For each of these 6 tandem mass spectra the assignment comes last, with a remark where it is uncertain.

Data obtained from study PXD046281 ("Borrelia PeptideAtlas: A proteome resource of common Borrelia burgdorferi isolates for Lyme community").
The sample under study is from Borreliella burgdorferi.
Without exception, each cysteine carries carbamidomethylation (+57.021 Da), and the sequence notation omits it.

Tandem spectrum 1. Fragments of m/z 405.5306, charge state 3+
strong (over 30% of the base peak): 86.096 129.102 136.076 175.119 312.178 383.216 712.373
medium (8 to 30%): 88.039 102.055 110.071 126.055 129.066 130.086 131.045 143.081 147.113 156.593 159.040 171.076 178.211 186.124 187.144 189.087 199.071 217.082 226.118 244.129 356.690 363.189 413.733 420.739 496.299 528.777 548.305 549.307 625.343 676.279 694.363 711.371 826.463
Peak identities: no assignments
Ranking: not identified
Measured neutral mass: 1213.570 Da

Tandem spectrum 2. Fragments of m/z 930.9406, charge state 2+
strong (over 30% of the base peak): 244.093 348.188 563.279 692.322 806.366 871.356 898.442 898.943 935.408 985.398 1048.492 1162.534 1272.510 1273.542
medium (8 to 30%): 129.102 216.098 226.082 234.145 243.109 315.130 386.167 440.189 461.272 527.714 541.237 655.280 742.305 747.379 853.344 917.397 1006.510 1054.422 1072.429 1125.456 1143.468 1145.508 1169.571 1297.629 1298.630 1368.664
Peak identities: no assignments
Ranking: no confident match
Measured neutral mass: 1859.867 Da

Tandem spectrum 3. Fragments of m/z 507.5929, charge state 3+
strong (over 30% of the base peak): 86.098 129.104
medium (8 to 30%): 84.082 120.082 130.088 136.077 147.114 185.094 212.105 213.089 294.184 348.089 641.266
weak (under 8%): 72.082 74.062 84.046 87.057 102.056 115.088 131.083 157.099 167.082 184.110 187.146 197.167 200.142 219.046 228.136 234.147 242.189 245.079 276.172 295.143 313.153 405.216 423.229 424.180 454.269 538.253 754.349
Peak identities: no assignments
Ranking: no peptide assigned
Measured neutral mass: 1519.757 Da

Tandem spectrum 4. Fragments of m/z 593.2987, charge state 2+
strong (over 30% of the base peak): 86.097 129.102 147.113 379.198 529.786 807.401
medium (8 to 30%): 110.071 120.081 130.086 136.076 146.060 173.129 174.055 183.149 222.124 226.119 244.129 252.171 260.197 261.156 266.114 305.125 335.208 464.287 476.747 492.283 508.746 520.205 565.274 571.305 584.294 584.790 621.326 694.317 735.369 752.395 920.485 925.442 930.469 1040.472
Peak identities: 147.11 is y(1), 260.20 is y(2), 244.13 is b(2), 584.29 is b(5), 129.10 is y(1)-H2O, 130.09 is y(1)-NH3, 925.44 is y(7)-NH3, 1040.47 is y(8)-NH3, 226.12 is b(2)-H2O, 584.79 is parent-NH3^2+, 86.10 is Imm-L/I, 136.08 is Imm-Y
Ranking:
- KN(+0.98)DPKY(+79.97)VLK (confidence 99%)
Theoretical neutral mass: 1184.5842 Da; Mass error: -1.2 ppm; Explained intensity: 34%; Bonds covered: 4 of 8; Measured neutral mass: 1184.583 Da

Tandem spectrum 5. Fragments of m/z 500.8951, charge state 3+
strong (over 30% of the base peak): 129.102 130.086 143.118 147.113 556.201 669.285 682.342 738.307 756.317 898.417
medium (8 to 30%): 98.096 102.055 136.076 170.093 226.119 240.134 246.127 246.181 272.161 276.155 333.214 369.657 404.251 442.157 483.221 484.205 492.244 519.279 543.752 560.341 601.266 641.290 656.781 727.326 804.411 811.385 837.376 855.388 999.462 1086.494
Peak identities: no assignments
Ranking: unidentified
Measured neutral mass: 1499.663 Da

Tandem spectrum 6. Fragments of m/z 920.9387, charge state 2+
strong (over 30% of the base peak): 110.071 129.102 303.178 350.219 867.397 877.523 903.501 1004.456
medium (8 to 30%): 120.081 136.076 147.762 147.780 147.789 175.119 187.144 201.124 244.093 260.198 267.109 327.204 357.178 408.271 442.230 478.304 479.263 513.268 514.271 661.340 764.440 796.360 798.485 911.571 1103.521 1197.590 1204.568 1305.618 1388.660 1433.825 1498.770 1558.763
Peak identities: no assignments
Ranking: no peptide assigned
Measured neutral mass: 1839.863 Da